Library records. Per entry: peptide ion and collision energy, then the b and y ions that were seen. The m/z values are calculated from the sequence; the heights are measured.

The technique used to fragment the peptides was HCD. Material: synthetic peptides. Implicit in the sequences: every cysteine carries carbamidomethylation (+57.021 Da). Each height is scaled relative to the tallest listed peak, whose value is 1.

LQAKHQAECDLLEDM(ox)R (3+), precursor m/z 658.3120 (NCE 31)
175.119 [0.06] "y1"
242.150 [0.57] "b2"
313.187 [0.09] "b3"
322.154 [0.75] "y2"
340.158 [0.03] "y5++"
353.703 [0.12] "b6++"
389.222 [0.15] "b7++"
437.181 [0.23] "y3"
441.282 [0.02] "b4"
453.743 [0.23] "b8++"
533.759 [0.14] "b9++"
566.224 [0.80] "y4"
578.341 [0.03] "b5"
591.272 [1.00] "b10++"
647.814 [0.45] "b11++"
679.308 [0.93] "y5"
704.356 [0.18] "b12++"
706.399 [0.12] "b6"
766.827 [0.29] "y12++"
768.877 [0.07] "b13++"
777.437 [0.12] "b7"
792.392 [0.37] "y6"
826.391 [0.20] "b14++"
830.875 [0.08] "y13++"
866.393 [0.63] "y14++"
906.479 [0.14] "b8"
907.419 [0.32] "y7"
930.422 [0.11] "y15++"
1067.450 [0.26] "y8"
1181.537 [0.11] "b10"
1196.492 [0.14] "y9"
1267.529 [0.09] "y10"
1294.621 [0.03] "b11"

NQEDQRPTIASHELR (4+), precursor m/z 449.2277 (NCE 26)
175.119 [0.03] "y1"
243.109 [0.13] "b2"
277.656 [0.12] "y4++"
288.203 [0.10] "y2"
321.172 [0.11] "y5++"
341.858 [0.09] "y9+++"
356.690 [0.13] "y6++"
372.151 [0.01] "b3"
393.891 [0.14] "y10+++"
413.233 [0.06] "y7++"
417.246 [0.14] "y3"
436.577 [1.00] "y11+++"
463.756 [0.03] "y8++"
474.920 [0.76] "y12+++"
487.178 [0.03] "b4"
517.934 [0.70] "y13+++"
554.305 [0.12] "y4"
560.620 [0.04] "y14+++"
641.337 [0.16] "y5"
654.363 [0.06] "y11++"
711.876 [0.06] "y12++"
712.374 [0.15] "y6"
776.397 [0.02] "y13++"
825.458 [0.01] "y7"
840.427 [0.02] "y14++"

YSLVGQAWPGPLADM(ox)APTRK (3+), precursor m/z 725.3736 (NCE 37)
147.113 [0.06] "y1"
251.103 [0.57] "b2"
303.214 [0.03] "y2"
360.197 [0.02] "y6++"
364.187 [0.21] "b3"
404.262 [0.02] "y3"
453.229 [0.05] "y8++"
463.255 [0.05] "b4"
501.314 [0.38] "y4"
509.771 [0.03] "y9++"
558.298 [0.35] "y10++"
572.352 [0.19] "y5"
586.808 [0.22] "y11++"
635.335 [1.00] "y12++"
648.335 [0.02] "b6"
719.372 [0.30] "b7"
719.387 [0.30] "y6"
728.374 [0.14] "y13++"
834.414 [0.19] "y7"
905.451 [0.27] "y8"
905.452 [0.27] "b8"
1018.535 [0.07] "y9"
1059.526 [0.02] "b10"
1115.588 [0.11] "y10"
1172.609 [0.18] "y11"
1269.662 [0.75] "y12"
1269.663 [0.75] "b12"
1455.727 [0.04] "b14"
1455.741 [0.04] "y13"

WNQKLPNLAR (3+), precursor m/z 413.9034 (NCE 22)
175.119 [0.03] "y1"
246.156 [0.11] "y2"
285.672 [0.58] "y5++"
301.130 [0.10] "b2"
335.687 [0.02] "b5++"
342.214 [0.03] "y6++"
359.240 [0.14] "y3"
406.261 [0.19] "y7++"
470.290 [0.22] "y8++"
473.283 [0.20] "y4"
527.312 [1.00] "y9++"
557.283 [0.03] "b4"
570.336 [0.98] "y5"
670.367 [0.08] "b5"
683.420 [0.22] "y6"
811.515 [0.07] "y7"

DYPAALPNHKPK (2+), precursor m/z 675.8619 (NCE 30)
147.113 [0.10] "y1"
244.166 [0.19] "y2"
279.098 [0.05] "b2"
372.261 [0.04] "y3"
376.150 [0.06] "b3"
447.187 [0.04] "b4"
452.772 [0.04] "y8++"
488.290 [0.04] "y9++"
518.225 [0.06] "b5"
536.817 [1.00] "y10++"
618.348 [0.11] "y11++"
631.309 [0.10] "b6"
720.415 [0.38] "y6"
833.499 [0.14] "y7"
904.536 [0.09] "y8"
975.573 [0.08] "y9"
1072.626 [0.14] "y10"

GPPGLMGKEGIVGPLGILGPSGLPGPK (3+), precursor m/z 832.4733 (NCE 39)
147.113 [0.02] "y1"
155.081 [0.29] "b2"
244.166 [0.18] "y2"
252.134 [0.05] "b3"
301.187 [0.14] "y3"
309.156 [0.05] "b4"
376.719 [0.03] "y8++"
398.240 [1.00] "y4"
405.229 [0.01] "y9++"
422.240 [0.06] "b5"
511.324 [0.03] "y5"
519.276 [0.01] "b11++"
553.280 [0.04] "b6"
568.345 [0.04] "y6"
568.810 [0.01] "b12++"
597.321 [0.01] "b13++"
610.302 [0.01] "b7"
655.377 [0.03] "y7"
738.397 [0.01] "b8"
752.430 [0.09] "y8"
809.452 [0.17] "y9"
867.439 [0.01] "b9"
922.536 [0.08] "y10"
924.461 [0.02] "b10"
964.537 [0.01] "b21++"
1035.620 [0.01] "y11"
1037.545 [0.03] "b11"
1092.641 [0.03] "y12"
1136.613 [0.02] "b12"
1193.635 [0.03] "b13"
1205.725 [0.01] "y13"
1302.778 [0.01] "y14"
1359.799 [0.01] "y15"
1458.868 [0.01] "y16"
1460.793 [0.01] "b16"